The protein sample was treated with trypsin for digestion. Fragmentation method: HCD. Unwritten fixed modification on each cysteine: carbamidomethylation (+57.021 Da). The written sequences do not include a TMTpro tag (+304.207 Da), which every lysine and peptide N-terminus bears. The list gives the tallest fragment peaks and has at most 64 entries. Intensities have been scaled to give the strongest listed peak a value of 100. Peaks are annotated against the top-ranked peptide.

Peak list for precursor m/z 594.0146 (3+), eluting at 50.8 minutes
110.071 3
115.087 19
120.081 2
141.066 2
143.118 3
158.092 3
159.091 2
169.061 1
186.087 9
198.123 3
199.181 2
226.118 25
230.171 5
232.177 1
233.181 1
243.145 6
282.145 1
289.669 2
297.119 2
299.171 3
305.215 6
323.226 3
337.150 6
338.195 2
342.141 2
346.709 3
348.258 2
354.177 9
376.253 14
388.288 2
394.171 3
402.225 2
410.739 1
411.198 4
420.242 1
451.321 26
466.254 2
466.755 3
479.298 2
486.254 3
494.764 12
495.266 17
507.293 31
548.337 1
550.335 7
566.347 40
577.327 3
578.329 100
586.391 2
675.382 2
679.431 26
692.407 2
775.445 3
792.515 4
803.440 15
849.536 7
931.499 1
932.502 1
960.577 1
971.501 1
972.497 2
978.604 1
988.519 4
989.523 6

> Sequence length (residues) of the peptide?
11 residues in total.

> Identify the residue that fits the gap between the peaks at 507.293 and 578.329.
The two peaks differ by 71.036; this matches alanine (A), residue mass 71.037.

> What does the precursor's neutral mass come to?
Neutral mass: 1779.022 Da; formula: (m/z − 1.00728) × 3.

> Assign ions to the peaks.
y(1) +K = 451.32; y(2) +D = 566.35; y(3) +L = 679.43; y(4) +L = 792.52; y(5) +G = 849.54; b(1) +A = 376.25; b(2) +M = 507.29; b(3) +A = 578.33; b(4) +P = 675.38; b(5) +Q = 803.44; b(6) +Q = 931.50; b(7) +G = 988.52; y(2)-H2O = 548.34; y(6)-NH3 = 960.58; b(7)-NH3 = 971.50; a(1) = 348.26; a(2) = 479.30; a(3) = 550.34; a(5) = 775.45; internal-QG-CO = 158.09; internal-QG = 186.09; internal-PQ-CO = 198.12; internal-PQ = 226.12; internal-QGL = 299.17; internal-PQQ = 354.18; internal-PQQG = 411.20; intact tag = 305.22; b(6) M+1 = 932.50

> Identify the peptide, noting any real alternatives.
AMAPQQGLLDK
Certainty: 0.99

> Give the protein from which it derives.
Zinc finger MYM-type protein 4 (ZMYM4, Q5VZL5), residues 261 to 271.